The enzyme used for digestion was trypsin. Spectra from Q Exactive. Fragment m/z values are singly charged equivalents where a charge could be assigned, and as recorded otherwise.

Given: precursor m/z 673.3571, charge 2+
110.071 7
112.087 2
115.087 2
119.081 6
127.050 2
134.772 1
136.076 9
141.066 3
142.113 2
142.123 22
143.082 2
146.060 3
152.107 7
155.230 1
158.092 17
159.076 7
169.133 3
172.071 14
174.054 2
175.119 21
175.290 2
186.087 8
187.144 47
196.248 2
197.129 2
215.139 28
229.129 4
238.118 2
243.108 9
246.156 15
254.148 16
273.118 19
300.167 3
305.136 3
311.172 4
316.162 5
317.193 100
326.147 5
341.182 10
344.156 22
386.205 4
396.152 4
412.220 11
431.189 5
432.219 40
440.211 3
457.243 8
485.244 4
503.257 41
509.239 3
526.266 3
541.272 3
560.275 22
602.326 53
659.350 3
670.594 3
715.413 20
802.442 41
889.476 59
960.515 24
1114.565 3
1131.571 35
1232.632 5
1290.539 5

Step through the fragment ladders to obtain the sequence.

Precursor m/z = 673.3571, charge = 2+, neutral mass = 1344.700 Da.

y series (read from the C-terminus; start 19.018, water plus a proton):
y1 175.119: +156.101 = R
y2 246.156: +71.037 = A
y3 317.193: +71.037 = A
y4 432.219: +115.026 = tentatively D
y5 503.257: +71.038 = A
y6 602.326: +99.069 = V
y7 715.413: +113.087 = L/I
y8 802.442: +87.029 = S
y9 889.476: +87.034 = S
y10 960.515: +71.039 = A
y12 1131.571: +171.056 = a gap that may be G + N (this step gives no order)
y13 1232.632: +101.061 = T
Remaining mass between the last y ion and MH+: 113.07 = L/I

Reading the b ions from the N-terminus, with a proton (1.007) as the start:
b2 215.139: +214.132 = a gap that may be L/I + T (this step gives no order)
b4 386.205: +171.066 = a gap that may be G + N (this step gives no order)
b5 457.243: +71.038 = A

That gives LT[gap 171.066]ASSLVA[gap 115.026]AAR; these steps do not settle the rest. Mass does not tell L from I, so L stands for either.

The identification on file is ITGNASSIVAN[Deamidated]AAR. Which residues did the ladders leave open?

GN weighs 171.064, for the gap of 171.066.
N[Deamidated] weighs 115.027, for the gap of 115.026.
Calculated mass 1344.700 Da; observed 1344.700 Da.

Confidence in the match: 0.99
Assigned peaks:
112.09  R-NH3 immonium
115.09  int(AA-CO)
141.07  int(TG-H2O)
143.08  int(AA)
158.09  y1-NH3
159.08  int(TG)
172.07  int(GN)
175.12  y1
186.09  int(NA)
187.14  a2
197.13  b2-H2O
215.14  b2
229.13  y2-NH3
243.11  int(GNA)
246.16  y2
254.15  b3-H2O
273.12  int(TGN)
300.17  y3-NH3
317.19  y3
344.16  int(TGNA)
386.21  b4
432.22  y4
440.21  b5-NH3
457.24  b5
503.26  y5
526.27  b6-H2O
602.33  y6
715.41  y7
802.44  y8
889.48  y9
960.52  y10
1131.57  y12
1232.63  y13